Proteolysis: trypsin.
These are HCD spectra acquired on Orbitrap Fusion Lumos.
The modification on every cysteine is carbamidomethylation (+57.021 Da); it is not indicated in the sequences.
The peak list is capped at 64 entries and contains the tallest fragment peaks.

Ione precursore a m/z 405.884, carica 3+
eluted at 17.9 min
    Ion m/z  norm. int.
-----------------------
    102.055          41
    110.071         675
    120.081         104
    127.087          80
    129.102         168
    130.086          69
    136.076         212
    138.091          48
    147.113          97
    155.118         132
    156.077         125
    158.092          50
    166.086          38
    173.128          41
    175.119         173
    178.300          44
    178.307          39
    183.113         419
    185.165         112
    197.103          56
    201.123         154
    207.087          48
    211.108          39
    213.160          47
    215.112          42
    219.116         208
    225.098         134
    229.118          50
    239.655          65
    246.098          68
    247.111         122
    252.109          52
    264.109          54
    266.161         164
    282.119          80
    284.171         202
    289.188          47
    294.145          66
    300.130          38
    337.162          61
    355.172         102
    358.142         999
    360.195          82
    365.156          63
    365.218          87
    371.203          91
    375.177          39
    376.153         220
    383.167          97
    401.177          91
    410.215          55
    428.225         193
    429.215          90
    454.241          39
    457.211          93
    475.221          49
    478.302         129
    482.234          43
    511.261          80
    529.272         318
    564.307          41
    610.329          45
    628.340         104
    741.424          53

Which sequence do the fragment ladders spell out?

The precursor ion at m/z 405.884 carries charge 3+, so its neutral mass is 1214.630 Da.

Starting from water plus a proton (19.018), the y series reads from the C-terminus:
y1 147.113: +128.095 = K
y2 284.171: +137.058 = H
y3 371.203: +87.032 = S
y4 428.225: +57.022 = G
y5 529.272: +101.047 = T
y6 628.340: +99.068 = V
y7 741.424: +113.084 = L/I
Gap between the last y ion and the whole peptide (MH+): 474.21 = an unresolved gap

Start at 1.007 (a proton) and follow the b series from the N-terminus:
b2 229.118: +228.111 = possibly D + L/I, or E + V, or M + P (order not shown)
b3 376.153: +147.035 = M(+15.99)
b4 475.221: +99.068 = V

Result: <gap 228.111>M(+15.99)VLVTGSHK, incomplete where a mass is shown. Any L could be I.

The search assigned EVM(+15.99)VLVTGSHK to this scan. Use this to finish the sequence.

228.111 Da is EV, whose residues add up to 228.111.
Peptide mass: 1214.633 Da (calculated).

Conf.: 99%
Peak annotations: 102.055 a1 | 110.071 H immonium | 129.102 y1-H2O | 130.086 y1-NH3 | 147.113 y1 | 185.165 VL-CO internal | 197.103 SH-CO internal | 201.123 a2 | 207.087 SH-H2O internal | 211.108 b2-H2O | 213.160 VL internal | 219.116 VM(+15.99)-CO internal | 225.098 SH internal | 229.118 b2 | 247.111 VM(+15.99) internal | 264.109 GSH-H2O internal | 266.161 y2-H2O | 282.119 GSH internal | 284.171 y2 | 358.142 b3-H2O | 360.195 M(+15.99)VL internal | 371.203 y3 | 376.153 b3 | 383.167 TGSH internal | 410.215 y4-H2O | 428.225 y4 | 457.211 b4-H2O | 475.221 b4 | 511.261 y5-H2O | 529.272 y5 | 610.329 y6-H2O | 628.340 y6 | 741.424 y7